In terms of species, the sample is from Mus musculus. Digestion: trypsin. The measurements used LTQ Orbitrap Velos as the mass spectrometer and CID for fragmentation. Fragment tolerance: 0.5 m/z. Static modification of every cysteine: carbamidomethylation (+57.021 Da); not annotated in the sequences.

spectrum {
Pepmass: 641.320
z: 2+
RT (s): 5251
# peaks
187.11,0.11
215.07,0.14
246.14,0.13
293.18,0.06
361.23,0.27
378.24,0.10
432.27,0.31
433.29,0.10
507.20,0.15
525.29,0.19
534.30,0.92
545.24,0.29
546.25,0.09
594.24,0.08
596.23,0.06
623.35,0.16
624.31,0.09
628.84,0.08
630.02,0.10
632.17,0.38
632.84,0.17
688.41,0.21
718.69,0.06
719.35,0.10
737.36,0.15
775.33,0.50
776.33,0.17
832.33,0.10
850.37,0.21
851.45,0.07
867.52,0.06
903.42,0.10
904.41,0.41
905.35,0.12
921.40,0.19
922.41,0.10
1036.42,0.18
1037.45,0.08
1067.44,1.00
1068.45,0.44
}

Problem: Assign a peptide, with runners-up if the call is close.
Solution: {"TLYESE[Methyl]LADAR": "90%"}

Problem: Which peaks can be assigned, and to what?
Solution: 187.11 -> a2, 215.07 -> b2, 246.14 -> y2, 361.23 -> y3, 378.24 -> b3, 432.27 -> y4, 433.29 -> y4 iso1, 507.20 -> b4, 525.29 -> y9-H2O++, 534.30 -> y9++, 545.24 -> y5, 546.25 -> y5 iso1, 594.24 -> b5, 632.17 -> p-H2O++, 688.41 -> y6, 719.35 -> b6-H2O, 737.36 -> b6, 775.33 -> y7, 776.33 -> y7 iso1, 832.33 -> b7-H2O, 850.37 -> b7, 851.45 -> b7 iso1, 903.42 -> b8-H2O, 904.41 -> y8, 905.35 -> y8 iso1, 921.40 -> b8, 922.41 -> b8 iso1, 1036.42 -> b9, 1037.45 -> b9 iso1, 1067.44 -> y9, 1068.45 -> y9 iso1

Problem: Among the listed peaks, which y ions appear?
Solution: y2, y3, y4, y5, y6, y7, y8 and y9.